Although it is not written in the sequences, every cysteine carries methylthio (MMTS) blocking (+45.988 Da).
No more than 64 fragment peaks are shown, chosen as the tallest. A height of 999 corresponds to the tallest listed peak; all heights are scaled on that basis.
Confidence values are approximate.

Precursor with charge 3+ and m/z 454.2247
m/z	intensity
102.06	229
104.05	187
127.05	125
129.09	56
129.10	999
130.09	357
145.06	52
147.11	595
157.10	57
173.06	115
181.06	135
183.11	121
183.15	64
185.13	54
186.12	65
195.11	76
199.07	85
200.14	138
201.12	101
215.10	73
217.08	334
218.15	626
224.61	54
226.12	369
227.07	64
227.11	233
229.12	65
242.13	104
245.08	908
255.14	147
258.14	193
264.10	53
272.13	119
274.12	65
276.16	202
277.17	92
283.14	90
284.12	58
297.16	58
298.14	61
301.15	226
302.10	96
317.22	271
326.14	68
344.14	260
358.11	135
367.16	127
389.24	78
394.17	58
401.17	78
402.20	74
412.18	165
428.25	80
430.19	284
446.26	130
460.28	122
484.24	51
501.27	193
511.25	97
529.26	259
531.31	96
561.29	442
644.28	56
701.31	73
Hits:
  KGDEVDGVDEVAK [99%]
Chemical formula: C56H93N15O24 | Monoisotopic mass: 1359.6518 Da | Cleavages seen: 11 of 12 | Protein match: Poly [ADP-ribose] polymerase 1 (PARP1, P09874) | Order not shown by the fragments: K1-G2
Fragment ions: imm(E) = 102.06 | y1-18 = 129.10 | y1-17 = 130.09 | y1 = 147.11 | b2 = 186.12 | y2-18 = 200.14 | y2-17 = 201.12 | y2 = 218.15 | internal VDG = 272.13 | b3-18 = 283.14 | b3-17 = 284.12 | b3 = 301.15 | internal GDE = 302.10 | y3 = 317.22 | internal DEV-18 = 326.14 | internal DEV = 344.14 | internal GDEV = 401.17 | a4 = 402.20 | b4-18 = 412.18 | y4-18 = 428.25 | b4 = 430.19 | y4 = 446.26 | a5 = 501.27 | b5-18 = 511.25 | b5 = 529.26 | y5 = 561.29 | b6 = 644.28 | b7 = 701.31

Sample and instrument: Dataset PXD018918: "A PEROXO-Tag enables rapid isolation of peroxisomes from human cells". This one is from Homo sapiens. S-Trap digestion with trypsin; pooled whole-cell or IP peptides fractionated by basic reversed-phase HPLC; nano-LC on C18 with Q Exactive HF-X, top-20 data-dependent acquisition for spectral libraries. Experimental condition: strain: HEK293T; material: whole-cell lysate; extract: none (whole-cell digest); pool: Control-PEROXO and HA-PEROXO cells combined, high pH fractionated. enzyme=trypsin. Analysis was carried out on Q Exactive HF-X.